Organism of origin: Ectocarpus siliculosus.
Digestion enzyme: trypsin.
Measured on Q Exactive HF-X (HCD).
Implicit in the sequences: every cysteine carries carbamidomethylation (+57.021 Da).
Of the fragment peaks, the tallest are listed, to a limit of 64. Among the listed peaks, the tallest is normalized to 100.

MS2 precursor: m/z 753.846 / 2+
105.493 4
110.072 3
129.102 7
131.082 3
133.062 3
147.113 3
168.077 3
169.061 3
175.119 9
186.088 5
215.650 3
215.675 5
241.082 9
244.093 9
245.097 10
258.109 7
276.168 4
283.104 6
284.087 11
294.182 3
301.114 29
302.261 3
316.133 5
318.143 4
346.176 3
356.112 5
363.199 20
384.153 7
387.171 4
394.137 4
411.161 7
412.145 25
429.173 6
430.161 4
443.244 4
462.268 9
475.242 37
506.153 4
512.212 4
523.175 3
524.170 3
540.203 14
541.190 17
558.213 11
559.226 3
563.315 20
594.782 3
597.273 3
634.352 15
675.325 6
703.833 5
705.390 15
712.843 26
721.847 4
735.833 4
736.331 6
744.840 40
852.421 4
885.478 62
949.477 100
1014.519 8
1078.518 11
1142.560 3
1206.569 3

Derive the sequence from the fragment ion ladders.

The neutral mass is 1505.677 Da for the 2+ precursor at m/z 753.846.

y ladder (C-terminus first), start = water + proton (19.018):
y1 175.119: +156.101 = R
y2 276.168: +101.049 = T
y3 363.199: +87.031 = S
y4 462.268: +99.069 = V
y5 563.315: +101.047 = T
y6 634.352: +71.037 = A
y7 705.390: +71.038 = A
y8 852.421: +147.031 = M(+15.99)
y9 949.477: +97.056 = P
y10 1078.518: +129.041 = E
y11 1206.569: +128.051 = Q
Gap from the last y ion to MH+: 300.12 = a gap that fits H + Y, or N + W (order open)

Starting from a proton (1.007), the b series reads from the N-terminus:
b2 186.088: +185.081 = a gap that fits A + N, or G + Q (order open)
b3 301.114: +115.026 = D
b4 429.173: +128.059 = Q
b5 558.213: +129.040 = E

Putting the steps together: {185.081}DQEPM[Oxidation]AATVSTR. This is not a full sequence.

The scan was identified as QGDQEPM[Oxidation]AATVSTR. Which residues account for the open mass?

185.081 Da is QG, whose residues add up to 185.080.
Calculated mass 1505.678 Da; observed 1505.677 Da.

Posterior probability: 99%
Assignments: 949.477 y(9), 885.478 y(9)-CH4SO, 744.840 precursor-H2O^2+, 475.242 y(9)^2+, 301.114 b(3), 412.145 b(4)-NH3, 563.315 y(5), 363.199 y(3), 541.190 b(5)-NH3, 705.390 y(7), 634.352 y(6), 540.203 b(5)-H2O, 558.213 b(5), 284.087 b(3)-NH3, 1078.518 y(10), 245.097 internal PM[Oxidation], 462.268 y(4), 244.093 internal DQ, 175.119 y(1), 1014.519 y(10)-CH4SO, 411.161 b(4)-H2O, 258.109 internal QE, 283.104 b(3)-H2O, 429.173 b(4), 186.088 b(2), 316.133 internal PM[Oxidation]A, 443.244 y(9)-CH4SO^2+, 852.421 y(8), 721.847 precursor-CH4SO^2+, 387.171 internal PM[Oxidation]AA, 276.168 y(2), 1206.569 y(11), 169.061 b(2)-NH3, 168.077 b(2)-H2O, 346.176 y(3)-NH3, 594.782 y(11)-H2O^2+